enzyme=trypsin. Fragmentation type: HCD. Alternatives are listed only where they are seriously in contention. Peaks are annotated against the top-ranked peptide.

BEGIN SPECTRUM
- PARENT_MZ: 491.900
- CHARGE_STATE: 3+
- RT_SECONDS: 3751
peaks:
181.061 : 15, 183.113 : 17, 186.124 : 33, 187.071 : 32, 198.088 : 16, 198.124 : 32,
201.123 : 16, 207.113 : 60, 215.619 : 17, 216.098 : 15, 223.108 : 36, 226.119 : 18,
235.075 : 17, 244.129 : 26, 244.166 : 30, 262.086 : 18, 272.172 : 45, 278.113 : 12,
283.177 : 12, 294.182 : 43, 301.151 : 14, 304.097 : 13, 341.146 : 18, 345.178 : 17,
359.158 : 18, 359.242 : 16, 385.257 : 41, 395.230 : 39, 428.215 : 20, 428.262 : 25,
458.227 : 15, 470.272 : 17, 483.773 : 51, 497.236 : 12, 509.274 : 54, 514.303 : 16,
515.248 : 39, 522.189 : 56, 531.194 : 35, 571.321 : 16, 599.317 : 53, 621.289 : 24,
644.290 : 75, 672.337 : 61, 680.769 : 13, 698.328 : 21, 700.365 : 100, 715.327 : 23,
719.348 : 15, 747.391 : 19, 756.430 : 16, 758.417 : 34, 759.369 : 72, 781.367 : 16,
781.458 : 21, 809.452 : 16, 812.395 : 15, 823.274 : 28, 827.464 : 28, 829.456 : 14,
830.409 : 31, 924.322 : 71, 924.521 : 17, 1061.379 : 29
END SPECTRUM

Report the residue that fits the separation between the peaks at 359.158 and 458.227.
gap=99.069; residue=valine (V); residue mass=99.068

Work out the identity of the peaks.
294.182 y(2)
395.230 y(3)
509.274 y(4)
672.337 y(5)
759.369 y(6)
830.409 y(7)
244.129 b(2)
359.158 b(3)
458.227 b(4)
515.248 b(5)
644.290 b(6)
715.327 b(7)
812.395 y(7)-H2O
226.119 b(2)-H2O
341.146 b(3)-H2O
497.236 b(5)-H2O

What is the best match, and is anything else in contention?
KDDVGEASYNTFK
Confidence: secure
Apparently also in the isolation window: RALEEPLR, 2+, precursor 492.29. Ions: y(3) 385.257, b(4) 470.272, y(4) 514.303, b(5) 599.317, y(6) 756.430, b(7) 809.452, y(7) 827.464